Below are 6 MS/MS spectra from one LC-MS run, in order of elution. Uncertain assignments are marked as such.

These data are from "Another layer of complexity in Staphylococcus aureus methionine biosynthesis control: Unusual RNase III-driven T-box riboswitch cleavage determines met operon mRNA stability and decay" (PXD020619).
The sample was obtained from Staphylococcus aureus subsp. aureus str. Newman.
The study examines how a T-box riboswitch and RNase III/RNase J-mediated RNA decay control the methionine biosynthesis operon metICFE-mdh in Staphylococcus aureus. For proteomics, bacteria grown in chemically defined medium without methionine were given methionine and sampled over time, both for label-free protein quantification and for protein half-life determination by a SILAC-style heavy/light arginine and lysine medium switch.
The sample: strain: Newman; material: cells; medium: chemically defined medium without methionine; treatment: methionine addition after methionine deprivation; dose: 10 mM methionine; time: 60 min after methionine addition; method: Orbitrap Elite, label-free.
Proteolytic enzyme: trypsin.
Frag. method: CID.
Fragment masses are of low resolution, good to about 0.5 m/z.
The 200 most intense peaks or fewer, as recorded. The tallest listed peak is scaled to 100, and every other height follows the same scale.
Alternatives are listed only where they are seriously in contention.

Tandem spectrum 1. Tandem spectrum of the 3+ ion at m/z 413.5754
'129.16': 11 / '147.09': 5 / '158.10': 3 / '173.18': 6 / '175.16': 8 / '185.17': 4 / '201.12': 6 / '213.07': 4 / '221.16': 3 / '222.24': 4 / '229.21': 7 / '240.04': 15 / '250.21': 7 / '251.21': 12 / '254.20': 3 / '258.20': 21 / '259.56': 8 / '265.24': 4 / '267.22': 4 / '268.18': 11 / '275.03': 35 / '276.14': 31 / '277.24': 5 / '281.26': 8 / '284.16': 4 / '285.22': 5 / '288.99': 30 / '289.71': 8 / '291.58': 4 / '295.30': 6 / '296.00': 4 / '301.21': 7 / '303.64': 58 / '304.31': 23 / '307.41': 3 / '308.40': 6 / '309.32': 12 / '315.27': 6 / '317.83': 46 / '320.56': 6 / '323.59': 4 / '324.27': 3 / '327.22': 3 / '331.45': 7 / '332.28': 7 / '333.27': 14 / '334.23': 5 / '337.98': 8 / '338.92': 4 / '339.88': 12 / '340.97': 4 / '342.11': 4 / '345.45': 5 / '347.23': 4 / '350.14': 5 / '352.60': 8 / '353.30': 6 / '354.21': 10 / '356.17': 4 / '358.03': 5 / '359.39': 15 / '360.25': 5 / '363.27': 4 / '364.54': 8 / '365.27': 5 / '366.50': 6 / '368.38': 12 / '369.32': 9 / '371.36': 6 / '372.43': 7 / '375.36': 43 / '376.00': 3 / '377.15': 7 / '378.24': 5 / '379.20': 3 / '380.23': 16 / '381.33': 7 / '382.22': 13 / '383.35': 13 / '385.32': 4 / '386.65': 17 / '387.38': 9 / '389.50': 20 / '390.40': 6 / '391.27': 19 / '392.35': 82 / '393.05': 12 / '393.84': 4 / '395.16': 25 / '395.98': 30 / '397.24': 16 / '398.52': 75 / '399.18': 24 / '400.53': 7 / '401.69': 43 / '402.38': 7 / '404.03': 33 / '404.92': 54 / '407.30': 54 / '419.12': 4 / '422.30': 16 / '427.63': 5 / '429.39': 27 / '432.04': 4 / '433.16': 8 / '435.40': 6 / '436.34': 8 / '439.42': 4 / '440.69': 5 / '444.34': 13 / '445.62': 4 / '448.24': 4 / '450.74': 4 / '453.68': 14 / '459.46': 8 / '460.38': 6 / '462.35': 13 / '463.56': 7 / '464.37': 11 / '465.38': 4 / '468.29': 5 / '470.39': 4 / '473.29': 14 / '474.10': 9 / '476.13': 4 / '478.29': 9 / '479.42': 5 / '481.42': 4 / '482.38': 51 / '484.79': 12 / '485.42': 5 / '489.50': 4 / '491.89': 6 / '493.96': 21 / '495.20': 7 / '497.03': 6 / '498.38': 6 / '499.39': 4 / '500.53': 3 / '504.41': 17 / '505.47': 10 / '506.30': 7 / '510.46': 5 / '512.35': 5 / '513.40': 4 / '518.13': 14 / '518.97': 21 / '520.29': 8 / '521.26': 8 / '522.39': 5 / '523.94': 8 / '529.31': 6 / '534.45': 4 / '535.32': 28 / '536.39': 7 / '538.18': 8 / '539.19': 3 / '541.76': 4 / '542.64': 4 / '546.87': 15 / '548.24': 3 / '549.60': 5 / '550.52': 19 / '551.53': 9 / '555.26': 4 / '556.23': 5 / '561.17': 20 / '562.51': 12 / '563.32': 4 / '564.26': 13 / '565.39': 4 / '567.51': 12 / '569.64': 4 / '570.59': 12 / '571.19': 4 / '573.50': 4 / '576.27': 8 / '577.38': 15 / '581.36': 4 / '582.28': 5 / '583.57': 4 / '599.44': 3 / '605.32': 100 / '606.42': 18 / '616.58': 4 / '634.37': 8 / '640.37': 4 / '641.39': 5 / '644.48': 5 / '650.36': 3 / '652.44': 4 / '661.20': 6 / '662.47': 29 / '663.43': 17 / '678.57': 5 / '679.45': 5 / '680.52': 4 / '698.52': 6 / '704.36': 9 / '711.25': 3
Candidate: VKH[Carbamidomethyl]LVTVEEK [60%]; or [Carbamidomethyl]-VKHLVTVEEK [10%]; or VK[Carbamidomethyl]HLVTVEEK [5%]
Localization is not certain.
Observed mass: 1237.704 Da
Peak identities, taking the likeliest candidate: 303.64 y5^2, 317.83 b5^2, 368.38 b6^2, 404.92 y3, 422.30 b3, 482.38 b8^2, 504.41 y4, 535.32 b4, 536.39 b4 M+1, 546.87 b9^2, 570.59 y9^2, 605.32 y5, 606.42 y5 M+1, 634.37 b5, 704.36 y6

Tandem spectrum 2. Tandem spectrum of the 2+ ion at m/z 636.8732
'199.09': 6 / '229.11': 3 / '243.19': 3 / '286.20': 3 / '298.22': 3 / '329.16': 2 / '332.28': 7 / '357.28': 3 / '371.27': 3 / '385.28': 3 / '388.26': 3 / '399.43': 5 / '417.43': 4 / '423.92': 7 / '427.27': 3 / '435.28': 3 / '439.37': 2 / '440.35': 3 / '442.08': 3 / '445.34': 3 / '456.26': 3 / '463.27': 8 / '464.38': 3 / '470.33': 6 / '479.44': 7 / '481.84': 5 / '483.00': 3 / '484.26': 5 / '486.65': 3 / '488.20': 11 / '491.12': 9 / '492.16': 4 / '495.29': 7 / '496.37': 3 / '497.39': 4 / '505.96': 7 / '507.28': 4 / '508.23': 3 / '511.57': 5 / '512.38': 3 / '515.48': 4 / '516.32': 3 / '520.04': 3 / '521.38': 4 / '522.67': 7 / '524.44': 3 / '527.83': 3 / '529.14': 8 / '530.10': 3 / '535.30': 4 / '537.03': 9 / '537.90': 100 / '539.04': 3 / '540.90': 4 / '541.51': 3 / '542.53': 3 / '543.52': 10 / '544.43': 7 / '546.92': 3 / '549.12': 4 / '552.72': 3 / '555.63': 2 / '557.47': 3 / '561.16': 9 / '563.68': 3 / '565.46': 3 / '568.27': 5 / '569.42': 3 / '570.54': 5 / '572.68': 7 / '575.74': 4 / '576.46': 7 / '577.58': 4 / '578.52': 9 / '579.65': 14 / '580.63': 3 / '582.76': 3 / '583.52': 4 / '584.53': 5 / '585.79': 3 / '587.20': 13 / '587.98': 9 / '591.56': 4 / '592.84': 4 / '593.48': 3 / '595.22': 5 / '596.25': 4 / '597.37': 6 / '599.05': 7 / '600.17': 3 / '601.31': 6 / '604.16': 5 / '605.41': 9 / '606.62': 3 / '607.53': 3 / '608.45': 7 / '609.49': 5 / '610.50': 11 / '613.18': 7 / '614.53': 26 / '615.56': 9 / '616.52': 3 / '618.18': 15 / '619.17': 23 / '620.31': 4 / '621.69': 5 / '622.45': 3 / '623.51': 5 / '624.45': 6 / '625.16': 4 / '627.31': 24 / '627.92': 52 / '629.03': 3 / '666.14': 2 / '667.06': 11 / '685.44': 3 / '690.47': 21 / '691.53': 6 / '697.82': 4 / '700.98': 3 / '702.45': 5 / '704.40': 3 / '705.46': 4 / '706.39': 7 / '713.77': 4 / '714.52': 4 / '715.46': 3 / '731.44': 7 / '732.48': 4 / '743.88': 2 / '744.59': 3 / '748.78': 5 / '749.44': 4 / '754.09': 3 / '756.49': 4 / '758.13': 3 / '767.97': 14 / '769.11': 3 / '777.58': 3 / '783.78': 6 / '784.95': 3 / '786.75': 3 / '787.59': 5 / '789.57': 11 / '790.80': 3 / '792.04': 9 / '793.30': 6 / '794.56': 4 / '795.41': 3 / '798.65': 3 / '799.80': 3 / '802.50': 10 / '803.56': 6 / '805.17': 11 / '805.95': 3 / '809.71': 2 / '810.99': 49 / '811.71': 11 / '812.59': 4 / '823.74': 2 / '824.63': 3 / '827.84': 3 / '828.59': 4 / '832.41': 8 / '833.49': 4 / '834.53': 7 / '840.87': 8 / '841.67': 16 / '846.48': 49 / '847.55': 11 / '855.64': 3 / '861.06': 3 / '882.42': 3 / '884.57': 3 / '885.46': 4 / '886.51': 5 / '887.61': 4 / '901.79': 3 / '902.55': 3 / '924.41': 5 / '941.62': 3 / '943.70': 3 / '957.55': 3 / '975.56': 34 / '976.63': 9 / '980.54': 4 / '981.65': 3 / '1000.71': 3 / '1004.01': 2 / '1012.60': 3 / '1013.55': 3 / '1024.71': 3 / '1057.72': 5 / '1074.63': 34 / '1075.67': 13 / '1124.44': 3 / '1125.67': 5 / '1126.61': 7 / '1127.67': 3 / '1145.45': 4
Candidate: VVVEGVNIMK[Carbamidomethyl]K [85%]; or VVVEGVNIM[Carbamidomethyl]KK [5%]
Localization is not certain.
Modifications: carbamidomethylation on K10
Observed mass: 1271.732 Da
Stretches of unproven order: none
Peak identities, taking the likeliest candidate: 298.22 b3, 332.28 y2, 427.27 b4, 463.27 y3, 464.38 y3 M+1, 484.26 b5, 488.20 y8^2, 537.90 y9^2, 576.46 y4, 578.52 y10-18^2, 627.92 parent-18^2, 690.47 y5, 691.53 y5 M+1, 789.57 y6, 846.48 y7, 847.55 y7 M+1, 941.62 b9, 957.55 y8-18, 975.56 y8, 976.63 y8 M+1, 1074.63 y9, 1075.67 y9 M+1, 1126.61 b10, 1127.67 b10 M+1

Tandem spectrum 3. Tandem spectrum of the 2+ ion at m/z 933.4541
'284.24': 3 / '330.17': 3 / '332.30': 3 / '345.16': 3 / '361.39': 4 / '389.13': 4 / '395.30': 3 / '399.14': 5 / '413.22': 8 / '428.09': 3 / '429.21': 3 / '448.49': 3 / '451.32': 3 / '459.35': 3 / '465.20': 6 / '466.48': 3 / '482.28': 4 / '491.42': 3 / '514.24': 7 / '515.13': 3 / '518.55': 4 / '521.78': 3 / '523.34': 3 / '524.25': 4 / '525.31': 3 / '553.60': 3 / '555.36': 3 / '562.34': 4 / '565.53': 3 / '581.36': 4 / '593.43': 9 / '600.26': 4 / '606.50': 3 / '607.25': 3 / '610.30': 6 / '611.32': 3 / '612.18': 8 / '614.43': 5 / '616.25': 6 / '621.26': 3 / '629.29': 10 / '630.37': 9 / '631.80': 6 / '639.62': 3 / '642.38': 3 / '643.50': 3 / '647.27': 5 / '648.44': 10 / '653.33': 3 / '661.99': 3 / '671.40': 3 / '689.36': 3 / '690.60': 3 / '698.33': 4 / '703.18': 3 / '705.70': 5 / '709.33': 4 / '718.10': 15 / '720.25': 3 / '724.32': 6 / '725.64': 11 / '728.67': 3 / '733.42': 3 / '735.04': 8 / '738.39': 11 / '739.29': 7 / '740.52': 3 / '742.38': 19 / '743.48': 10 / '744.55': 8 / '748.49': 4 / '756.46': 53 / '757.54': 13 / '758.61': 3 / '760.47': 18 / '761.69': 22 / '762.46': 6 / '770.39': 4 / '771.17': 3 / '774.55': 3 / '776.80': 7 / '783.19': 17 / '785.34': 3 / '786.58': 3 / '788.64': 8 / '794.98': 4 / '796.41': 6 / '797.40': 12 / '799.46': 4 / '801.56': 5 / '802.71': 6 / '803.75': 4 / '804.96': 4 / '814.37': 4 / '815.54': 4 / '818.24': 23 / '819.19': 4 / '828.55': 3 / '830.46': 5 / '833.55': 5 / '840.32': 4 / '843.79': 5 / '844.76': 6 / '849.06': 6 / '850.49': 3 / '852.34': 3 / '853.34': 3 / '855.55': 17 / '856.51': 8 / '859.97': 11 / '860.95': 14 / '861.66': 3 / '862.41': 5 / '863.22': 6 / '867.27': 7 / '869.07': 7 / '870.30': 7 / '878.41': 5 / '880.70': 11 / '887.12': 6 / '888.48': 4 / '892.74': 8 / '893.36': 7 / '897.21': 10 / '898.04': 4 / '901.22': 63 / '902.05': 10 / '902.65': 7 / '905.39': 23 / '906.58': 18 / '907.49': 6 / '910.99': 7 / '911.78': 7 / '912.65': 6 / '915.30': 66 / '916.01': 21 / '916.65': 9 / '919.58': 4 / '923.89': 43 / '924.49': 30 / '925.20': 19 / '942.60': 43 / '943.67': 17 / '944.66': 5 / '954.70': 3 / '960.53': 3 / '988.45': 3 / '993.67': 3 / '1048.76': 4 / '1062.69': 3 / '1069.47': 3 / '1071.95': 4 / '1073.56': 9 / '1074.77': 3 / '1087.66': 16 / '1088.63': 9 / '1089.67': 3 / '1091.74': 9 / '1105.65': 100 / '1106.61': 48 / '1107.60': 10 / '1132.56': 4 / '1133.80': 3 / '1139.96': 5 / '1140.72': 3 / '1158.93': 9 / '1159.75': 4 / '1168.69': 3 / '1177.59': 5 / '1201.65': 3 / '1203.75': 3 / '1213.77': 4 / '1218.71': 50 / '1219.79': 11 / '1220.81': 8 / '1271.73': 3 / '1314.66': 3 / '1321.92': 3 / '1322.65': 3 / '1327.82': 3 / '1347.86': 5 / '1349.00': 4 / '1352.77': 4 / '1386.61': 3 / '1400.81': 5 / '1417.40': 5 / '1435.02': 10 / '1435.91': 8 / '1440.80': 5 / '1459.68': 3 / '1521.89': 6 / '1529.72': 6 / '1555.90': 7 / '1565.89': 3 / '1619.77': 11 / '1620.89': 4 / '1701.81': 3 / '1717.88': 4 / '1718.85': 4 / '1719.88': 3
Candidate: ETLSSEIYSVNQTEHK isolated at M+1 [99%]
Modifications: none
Observed mass: 1864.894 Da (M+1 peak)
Stretches of unproven order: E1-T2, S5-E6, Q12-E14, H15-K16
Peak identities: 284.24 y2, 395.30 y3-18, 413.22 y3 or b4-18, 629.29 b6-18, 642.38 y5, 718.10 y12^2, 738.39 y6-18, 742.38 b7-18, 743.48 b7-18 M+1, 756.46 y6, 757.54 y6 M+1, 760.47 b7, 761.69 y13^2, 818.24 y14^2, 855.55 y7, 856.51 y7 M+1, 923.89 parent-18^2, 942.60 y8, 943.67 y8 M+1, 1087.66 y9-18, 1105.65 y9, 1106.61 y9 M+1, 1201.65 y10-17, 1218.71 y10, 1219.79 y10 M+1, 1521.89 y13, 1701.81 b15-17

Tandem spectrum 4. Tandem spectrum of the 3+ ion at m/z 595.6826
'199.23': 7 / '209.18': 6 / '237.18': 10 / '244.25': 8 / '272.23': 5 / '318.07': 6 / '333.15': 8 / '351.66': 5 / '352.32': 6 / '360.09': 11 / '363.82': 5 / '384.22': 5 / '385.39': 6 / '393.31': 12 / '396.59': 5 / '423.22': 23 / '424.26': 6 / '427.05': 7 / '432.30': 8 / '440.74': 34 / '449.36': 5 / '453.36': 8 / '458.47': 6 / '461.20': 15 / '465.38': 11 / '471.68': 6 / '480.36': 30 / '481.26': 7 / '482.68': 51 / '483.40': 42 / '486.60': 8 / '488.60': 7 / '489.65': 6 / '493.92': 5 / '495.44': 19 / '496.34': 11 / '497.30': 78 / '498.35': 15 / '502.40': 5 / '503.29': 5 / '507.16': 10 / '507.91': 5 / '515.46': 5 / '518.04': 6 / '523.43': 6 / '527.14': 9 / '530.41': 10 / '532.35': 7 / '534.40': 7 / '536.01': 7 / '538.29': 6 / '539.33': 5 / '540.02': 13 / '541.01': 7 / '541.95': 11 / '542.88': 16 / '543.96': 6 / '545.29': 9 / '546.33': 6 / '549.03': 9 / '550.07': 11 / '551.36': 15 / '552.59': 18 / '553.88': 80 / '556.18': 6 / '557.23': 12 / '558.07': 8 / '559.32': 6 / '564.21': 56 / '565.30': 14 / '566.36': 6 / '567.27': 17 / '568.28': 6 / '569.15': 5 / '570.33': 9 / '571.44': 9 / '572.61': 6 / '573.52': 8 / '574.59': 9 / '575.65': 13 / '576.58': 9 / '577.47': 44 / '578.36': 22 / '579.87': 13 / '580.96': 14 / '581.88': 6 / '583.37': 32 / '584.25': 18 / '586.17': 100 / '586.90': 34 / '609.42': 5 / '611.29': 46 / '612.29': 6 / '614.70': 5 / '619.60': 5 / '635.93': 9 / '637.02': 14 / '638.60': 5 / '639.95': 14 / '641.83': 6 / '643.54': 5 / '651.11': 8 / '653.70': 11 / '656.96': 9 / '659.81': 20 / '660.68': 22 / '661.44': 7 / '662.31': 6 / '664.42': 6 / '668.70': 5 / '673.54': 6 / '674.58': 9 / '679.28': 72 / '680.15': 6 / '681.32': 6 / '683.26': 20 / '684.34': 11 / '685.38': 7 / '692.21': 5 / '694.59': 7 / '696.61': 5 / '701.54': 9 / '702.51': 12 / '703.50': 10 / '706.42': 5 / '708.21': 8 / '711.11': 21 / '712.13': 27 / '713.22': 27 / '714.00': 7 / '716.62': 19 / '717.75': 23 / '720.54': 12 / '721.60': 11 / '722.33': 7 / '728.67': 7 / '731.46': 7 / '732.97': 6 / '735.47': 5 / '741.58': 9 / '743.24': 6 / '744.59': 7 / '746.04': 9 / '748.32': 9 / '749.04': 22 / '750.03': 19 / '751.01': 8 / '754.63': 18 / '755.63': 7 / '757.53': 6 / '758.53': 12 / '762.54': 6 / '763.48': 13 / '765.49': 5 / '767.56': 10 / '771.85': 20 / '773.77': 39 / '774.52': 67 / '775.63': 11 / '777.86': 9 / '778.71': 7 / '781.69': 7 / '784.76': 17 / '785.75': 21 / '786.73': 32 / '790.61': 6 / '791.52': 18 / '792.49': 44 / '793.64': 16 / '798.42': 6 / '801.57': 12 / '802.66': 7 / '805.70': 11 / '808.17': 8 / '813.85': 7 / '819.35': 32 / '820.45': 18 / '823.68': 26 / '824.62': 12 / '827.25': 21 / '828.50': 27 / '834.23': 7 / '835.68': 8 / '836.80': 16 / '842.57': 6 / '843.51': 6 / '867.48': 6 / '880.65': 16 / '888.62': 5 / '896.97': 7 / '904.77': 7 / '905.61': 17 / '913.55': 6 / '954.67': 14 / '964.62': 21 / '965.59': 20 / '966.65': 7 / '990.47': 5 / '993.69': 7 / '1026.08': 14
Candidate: [Carbamidomethyl]-AKKPTALIILDGFANR [45%]; or AKK[Carbamidomethyl]PTALIILDGFANR [15%]; or AK[Carbamidomethyl]KPTALIILDGFANR [5%]
Localization is not certain.
Observed mass: 1784.026 Da
Peak identities, taking the likeliest candidate: 360.09 y3, 440.74 b8^2, 497.30 b9^2, 507.16 y4, 553.88 b10^2, 564.21 y5, 565.30 y5 M+1, 583.37 b5, 611.29 b11^2, 639.95 b12^2, 679.28 y6, 680.15 y6 M+1, 749.04 b14^2, 767.56 b7, 792.49 y7, 793.64 y7 M+1, 880.65 b8, 905.61 y8, 993.69 b9

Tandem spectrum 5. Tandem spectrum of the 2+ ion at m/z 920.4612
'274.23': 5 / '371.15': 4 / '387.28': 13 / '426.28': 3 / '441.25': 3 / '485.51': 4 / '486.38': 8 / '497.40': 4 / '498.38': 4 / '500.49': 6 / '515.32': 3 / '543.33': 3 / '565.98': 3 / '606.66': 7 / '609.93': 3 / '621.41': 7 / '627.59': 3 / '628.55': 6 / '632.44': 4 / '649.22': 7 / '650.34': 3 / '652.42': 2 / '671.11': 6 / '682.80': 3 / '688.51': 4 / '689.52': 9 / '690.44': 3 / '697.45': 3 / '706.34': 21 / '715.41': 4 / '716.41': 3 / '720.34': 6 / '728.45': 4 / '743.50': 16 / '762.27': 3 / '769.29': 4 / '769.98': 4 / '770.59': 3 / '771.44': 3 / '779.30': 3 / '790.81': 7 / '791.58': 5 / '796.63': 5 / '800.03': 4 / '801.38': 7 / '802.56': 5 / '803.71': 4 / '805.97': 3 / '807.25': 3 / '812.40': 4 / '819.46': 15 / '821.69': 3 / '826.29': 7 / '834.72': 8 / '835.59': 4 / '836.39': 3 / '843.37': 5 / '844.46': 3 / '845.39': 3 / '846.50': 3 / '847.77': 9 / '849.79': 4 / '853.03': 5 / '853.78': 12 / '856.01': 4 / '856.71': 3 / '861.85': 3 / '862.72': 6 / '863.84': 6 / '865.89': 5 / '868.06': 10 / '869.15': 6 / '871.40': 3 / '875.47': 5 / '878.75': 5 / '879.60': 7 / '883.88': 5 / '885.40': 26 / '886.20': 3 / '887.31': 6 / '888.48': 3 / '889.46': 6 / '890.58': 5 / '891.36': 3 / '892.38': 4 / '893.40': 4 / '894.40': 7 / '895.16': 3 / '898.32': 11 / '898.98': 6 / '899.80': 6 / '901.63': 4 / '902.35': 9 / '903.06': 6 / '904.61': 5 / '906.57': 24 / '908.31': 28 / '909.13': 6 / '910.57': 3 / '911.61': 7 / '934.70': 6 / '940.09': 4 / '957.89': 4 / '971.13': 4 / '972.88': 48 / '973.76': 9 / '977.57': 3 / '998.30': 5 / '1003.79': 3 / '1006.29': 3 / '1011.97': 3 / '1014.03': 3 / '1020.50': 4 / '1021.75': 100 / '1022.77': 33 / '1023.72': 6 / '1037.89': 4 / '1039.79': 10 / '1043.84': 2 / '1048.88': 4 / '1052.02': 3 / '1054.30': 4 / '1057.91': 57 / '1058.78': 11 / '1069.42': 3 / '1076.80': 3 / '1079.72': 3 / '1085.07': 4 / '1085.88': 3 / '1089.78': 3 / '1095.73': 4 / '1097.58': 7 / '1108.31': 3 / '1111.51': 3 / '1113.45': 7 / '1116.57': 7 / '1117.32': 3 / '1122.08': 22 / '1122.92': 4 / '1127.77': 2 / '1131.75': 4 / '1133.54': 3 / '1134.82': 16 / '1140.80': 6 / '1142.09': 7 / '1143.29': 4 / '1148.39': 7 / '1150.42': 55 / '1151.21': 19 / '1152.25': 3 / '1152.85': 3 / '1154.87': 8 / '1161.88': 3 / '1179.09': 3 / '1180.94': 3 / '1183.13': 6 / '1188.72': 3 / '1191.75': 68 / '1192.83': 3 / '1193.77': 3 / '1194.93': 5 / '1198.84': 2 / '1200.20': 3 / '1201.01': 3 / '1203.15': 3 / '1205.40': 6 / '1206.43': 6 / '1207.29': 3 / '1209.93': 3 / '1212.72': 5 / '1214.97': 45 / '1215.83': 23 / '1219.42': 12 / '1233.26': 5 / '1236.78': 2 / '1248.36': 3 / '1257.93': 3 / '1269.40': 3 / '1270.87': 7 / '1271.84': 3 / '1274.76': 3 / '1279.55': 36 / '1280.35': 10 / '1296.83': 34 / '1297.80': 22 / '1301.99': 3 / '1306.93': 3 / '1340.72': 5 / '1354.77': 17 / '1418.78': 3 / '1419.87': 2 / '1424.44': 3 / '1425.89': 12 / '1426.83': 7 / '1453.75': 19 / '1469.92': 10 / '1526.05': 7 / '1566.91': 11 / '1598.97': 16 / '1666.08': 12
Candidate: [Carbamidomethyl]-ALEDYGIDYDQIIVR [60%]
Observed mass: 1838.908 Da
Peak identities: 274.23 y2, 387.28 y3, 486.38 b4, 500.49 y4, 621.41 a5, 628.55 y5, 706.34 b6, 743.50 y6, 819.46 b7, 906.57 y7, 1021.75 y8, 1022.77 y8 M+1, 1097.58 b9, 1134.82 y9, 1191.75 y10, 1192.83 y10 M+1, 1340.72 b11, 1354.77 y11, 1453.75 b12, 1469.92 y12, 1566.91 b13, 1598.97 y13

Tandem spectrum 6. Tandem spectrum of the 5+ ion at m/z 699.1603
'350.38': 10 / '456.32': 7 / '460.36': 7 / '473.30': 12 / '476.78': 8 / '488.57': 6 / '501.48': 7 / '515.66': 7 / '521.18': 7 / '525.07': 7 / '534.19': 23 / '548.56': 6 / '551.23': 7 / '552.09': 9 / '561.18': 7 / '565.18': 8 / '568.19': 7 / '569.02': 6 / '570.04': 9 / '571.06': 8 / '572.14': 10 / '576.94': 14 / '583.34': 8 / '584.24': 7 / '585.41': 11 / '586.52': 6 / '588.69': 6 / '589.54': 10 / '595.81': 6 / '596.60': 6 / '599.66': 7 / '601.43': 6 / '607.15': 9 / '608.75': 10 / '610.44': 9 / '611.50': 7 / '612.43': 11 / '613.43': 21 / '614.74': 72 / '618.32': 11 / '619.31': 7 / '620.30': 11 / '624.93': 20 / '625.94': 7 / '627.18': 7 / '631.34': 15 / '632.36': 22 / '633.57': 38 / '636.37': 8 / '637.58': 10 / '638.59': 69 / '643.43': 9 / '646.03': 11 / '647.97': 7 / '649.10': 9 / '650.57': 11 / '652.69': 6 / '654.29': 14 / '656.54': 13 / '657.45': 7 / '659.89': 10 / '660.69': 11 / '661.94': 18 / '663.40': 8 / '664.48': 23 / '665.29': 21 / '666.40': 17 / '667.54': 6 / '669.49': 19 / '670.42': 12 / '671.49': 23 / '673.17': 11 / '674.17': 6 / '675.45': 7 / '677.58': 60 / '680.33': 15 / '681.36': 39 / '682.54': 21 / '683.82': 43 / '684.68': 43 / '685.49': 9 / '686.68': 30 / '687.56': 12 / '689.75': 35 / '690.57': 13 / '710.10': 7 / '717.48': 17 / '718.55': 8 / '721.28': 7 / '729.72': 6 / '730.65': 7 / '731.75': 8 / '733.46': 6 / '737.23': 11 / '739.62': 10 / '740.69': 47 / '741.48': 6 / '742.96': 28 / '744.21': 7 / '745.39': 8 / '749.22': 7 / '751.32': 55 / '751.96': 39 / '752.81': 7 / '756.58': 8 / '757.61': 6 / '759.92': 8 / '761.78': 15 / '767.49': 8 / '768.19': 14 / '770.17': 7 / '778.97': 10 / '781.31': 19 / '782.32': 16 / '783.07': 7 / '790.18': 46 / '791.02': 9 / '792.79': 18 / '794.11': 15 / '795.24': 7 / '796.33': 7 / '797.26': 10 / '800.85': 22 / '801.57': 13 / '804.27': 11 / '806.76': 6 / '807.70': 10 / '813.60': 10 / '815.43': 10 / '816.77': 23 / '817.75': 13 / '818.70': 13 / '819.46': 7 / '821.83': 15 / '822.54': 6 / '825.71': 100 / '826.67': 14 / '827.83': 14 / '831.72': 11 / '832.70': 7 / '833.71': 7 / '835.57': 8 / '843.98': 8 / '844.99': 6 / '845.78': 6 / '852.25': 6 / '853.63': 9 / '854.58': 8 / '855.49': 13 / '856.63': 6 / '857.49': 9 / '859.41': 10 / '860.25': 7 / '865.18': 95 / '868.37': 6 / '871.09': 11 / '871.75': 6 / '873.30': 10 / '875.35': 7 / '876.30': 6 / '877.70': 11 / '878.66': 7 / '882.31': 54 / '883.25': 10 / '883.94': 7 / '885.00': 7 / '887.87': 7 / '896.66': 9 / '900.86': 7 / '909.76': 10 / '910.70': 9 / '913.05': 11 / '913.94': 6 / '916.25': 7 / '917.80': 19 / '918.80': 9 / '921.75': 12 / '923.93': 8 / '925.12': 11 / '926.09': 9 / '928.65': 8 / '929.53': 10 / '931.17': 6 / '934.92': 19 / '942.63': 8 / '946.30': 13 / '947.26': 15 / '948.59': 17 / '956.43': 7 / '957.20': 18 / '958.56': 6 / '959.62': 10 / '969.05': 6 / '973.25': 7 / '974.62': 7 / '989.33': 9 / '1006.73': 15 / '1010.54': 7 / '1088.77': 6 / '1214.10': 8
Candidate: EYRVHETDTGSPEVQIAVLTAEINAVNEHLR isolated at M+1 [80%]; or EYRVHETDTGSPEVQIAVLTAEINAVN[Deamidated]EHLR [5%]
The extra dalton could be deamidation or an isotope peak.
Observed mass: 3490.765 Da (M+1 peak)
Peak identities, taking the likeliest candidate: 614.74 b16^3, 633.57 y11^2, 638.59 b17^3 or b11^2, 683.82 y12^2, 740.69 y13^2, 751.32 b13^2, 767.49 y6, 790.18 y14^2, 825.71 y15^2, 865.18 b15^2, 882.31 y16^2, 946.30 y17^2, 957.20 b17^2, 1006.73 b18^2